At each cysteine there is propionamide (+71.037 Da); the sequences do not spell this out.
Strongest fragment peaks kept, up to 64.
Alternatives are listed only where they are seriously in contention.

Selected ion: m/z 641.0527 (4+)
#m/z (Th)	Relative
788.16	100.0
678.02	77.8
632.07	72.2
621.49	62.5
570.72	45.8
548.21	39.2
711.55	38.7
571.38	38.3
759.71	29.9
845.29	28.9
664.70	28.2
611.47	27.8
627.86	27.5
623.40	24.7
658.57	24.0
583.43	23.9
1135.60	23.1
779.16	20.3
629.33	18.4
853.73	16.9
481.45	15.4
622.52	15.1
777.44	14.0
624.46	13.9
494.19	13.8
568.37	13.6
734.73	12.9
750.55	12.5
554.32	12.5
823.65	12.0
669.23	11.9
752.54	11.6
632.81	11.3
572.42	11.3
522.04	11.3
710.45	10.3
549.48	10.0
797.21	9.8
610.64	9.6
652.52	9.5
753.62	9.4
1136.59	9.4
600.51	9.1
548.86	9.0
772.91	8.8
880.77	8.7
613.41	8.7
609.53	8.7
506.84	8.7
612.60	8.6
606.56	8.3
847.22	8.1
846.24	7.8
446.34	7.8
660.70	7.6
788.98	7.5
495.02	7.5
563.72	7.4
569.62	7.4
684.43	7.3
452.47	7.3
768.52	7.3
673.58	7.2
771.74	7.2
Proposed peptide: VDQDLSSGNAGYLTGASHEDLQAGR (confidence 0.90)
Mods: none | Formula: C105H165N33O42 | Precursor mass error: +1.1 ppm | Share of listed intensity explained: 40% | Cleavages seen: 8 of 24 | Measured neutral mass: 2560.182 Da
Identified fragments: 788.16 y15++, 678.02 y13++, 621.49 y12++, 570.72 y11++, 711.55 b14++, 571.38 b5, 759.71 y14++, 658.57 b6 or y20-H2O+++, 554.32 b5-NH3, 823.65 y16++, 572.42 b5 isotope, 880.77 y17++, 506.84 y9++ or y14+++, 452.47 y13+++

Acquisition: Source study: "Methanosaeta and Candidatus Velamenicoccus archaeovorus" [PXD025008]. Experimental condition: run type: fraction series; organism: Methanosaeta and Candidatus Velamenicoccus archaeovorus (enrichment culture); material: cells; medium: methanogenic medium with limonene as carbon source; extract: 10 000 S pellet (10kS cells); fraction: gel slice 10. The protein sample was treated with trypsin for digestion. Instrument: LTQ Orbitrap Velos (fragmentation by CID). Expect fragment mass errors of up to 0.5 m/z.